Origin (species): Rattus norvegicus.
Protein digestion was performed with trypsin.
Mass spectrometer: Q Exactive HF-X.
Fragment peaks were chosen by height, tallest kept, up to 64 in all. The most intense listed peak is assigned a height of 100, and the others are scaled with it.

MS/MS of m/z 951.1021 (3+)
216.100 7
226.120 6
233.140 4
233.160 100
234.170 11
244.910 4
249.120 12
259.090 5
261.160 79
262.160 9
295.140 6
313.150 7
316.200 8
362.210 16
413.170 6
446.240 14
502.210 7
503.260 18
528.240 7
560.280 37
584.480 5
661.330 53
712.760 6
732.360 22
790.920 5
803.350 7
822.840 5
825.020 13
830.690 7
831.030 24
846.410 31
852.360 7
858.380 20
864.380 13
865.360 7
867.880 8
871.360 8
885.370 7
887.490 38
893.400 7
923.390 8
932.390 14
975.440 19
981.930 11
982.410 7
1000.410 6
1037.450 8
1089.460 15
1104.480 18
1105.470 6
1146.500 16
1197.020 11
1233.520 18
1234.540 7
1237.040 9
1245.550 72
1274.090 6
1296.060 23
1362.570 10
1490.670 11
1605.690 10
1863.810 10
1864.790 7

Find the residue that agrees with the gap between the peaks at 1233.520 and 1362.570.
The gap equals 129.050 and corresponds to glutamate (E), which has a residue mass of 129.043.

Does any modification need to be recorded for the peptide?
None to report.

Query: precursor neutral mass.
2850.284 Da, from (m/z − 1.00728) × 3.

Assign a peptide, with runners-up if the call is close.
LFTPTNSQVEEDKEEEENATGGPSSR [high, 99%]

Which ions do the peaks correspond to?
446.240 -> y(4) | 503.260 -> y(5) | 560.280 -> y(6) | 661.330 -> y(7) | 732.360 -> y(8) | 846.410 -> y(9) | 975.440 -> y(10) | 1104.480 -> y(11) | 1233.520 -> y(12) | 1362.570 -> y(13) | 1490.670 -> y(14) | 1605.690 -> y(15) | 803.350 -> y(15) 2+ | 867.880 -> y(16) 2+ | 1863.810 -> y(17) | 932.390 -> y(17) 2+ | 981.930 -> y(18) 2+ | 1089.460 -> y(20) 2+ | 1197.020 -> y(22) 2+ | 1245.550 -> y(23) 2+ | 1296.060 -> y(24) 2+ | 864.380 -> y(24) 3+ | 261.160 -> b(2) | 362.210 -> b(3) | 1146.500 -> b(20) 2+ | 923.390 -> y(17)-H2O 2+ | 1037.450 -> y(19)-NH3 2+ | 1237.040 -> y(23)-NH3 2+ | 216.100 -> internal TN | 259.090 -> internal EE | 295.140 -> internal PTN-H2O | 313.150 -> internal PTN | 502.210 -> internal EEDK | 528.240 -> internal PTNSQ